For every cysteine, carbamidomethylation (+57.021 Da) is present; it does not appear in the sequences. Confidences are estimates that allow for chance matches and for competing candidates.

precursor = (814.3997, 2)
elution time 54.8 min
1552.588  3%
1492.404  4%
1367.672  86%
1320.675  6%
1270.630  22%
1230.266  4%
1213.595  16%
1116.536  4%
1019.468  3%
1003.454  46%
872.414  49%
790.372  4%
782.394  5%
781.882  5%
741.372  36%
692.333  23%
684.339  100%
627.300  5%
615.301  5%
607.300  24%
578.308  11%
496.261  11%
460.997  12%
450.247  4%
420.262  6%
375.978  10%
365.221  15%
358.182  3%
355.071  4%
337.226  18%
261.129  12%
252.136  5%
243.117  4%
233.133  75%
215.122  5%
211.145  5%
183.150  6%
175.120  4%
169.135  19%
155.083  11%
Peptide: M[Oxidation]LPGPLMMYQFQR, very strong
Modifications: oxidation on M1
Molecular formula: C73H114N18O18S3
Theoretical neutral mass: 1626.7721 Da
Precursor mass error: +7.8 ppm
Bonds covered: 10 of 12
Taxon: Homo sapiens
Neutral mass: 1626.785 Da
Peaks accounted for: 175.120 (y1); 450.247 (y3); 578.308 (y4); 741.372 (y5); 872.414 (y6); 1003.454 (y7); 1116.536 (y8); 1213.595 (y9); 607.300 (y9(2+)); 1367.672 (y11); 684.339 (y11(2+)); 261.129 (b2); 358.182 (b3); 627.300 (y10-NH3(2+)); 243.117 (b2-H2O); 233.133 (a2); 782.394 (precursor-CH4SO(2+)); 155.083 (int. PG); 183.150 (int. LP-CO); 211.145 (int. LP); 252.136 (int. PGP); 365.221 (int. LPGP); 496.261 (int. PGPLM)

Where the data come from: The sample comes from Homo sapiens. The proteins underwent trypsin digestion. How were the ions fragmented? By HCD.